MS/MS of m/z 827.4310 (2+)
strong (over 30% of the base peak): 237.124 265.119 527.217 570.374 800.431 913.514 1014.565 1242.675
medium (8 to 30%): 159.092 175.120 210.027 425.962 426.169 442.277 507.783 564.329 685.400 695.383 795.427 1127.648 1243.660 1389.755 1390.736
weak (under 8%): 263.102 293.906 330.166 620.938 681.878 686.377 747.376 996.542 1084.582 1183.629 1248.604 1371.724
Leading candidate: TYFDITIDDKPLGR (0.99)
Elemental formula: C75H116N18O24
Monoisotopic mass: 1652.8410 Da
Explained intensity: 83%
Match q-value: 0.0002
Observed mass: 1652.847 Da
Order not shown by the fragments: T1-Y2, P11-G13
Assignments:
175.120,y1
237.124,a2
263.102,int(FD)
265.119,b2
330.166,int(DIT)
426.169,int(YFD)
442.277,y4
507.783,y9²⁺
527.217,b4
564.329,y10²⁺
570.374,y5
685.400,y6
686.377,y12-H2O²⁺
695.383,y12²⁺
800.431,y7
913.514,y8
1014.565,y9
1127.648,y10
1242.675,y11
1371.724,y12-H2O
1389.755,y12

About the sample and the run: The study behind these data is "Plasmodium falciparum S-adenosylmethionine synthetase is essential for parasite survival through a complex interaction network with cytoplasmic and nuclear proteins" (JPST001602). Sample conditions: organism: Plasmodium falciparum; strain: NF54; extract: streptavidin pull-down of biotinylated proteins; method: nanoLC-MS/MS Orbitrap Exploris 480 DDA positive mode. Proteolytic enzyme: trypsin. Fragmentation mode: HCD.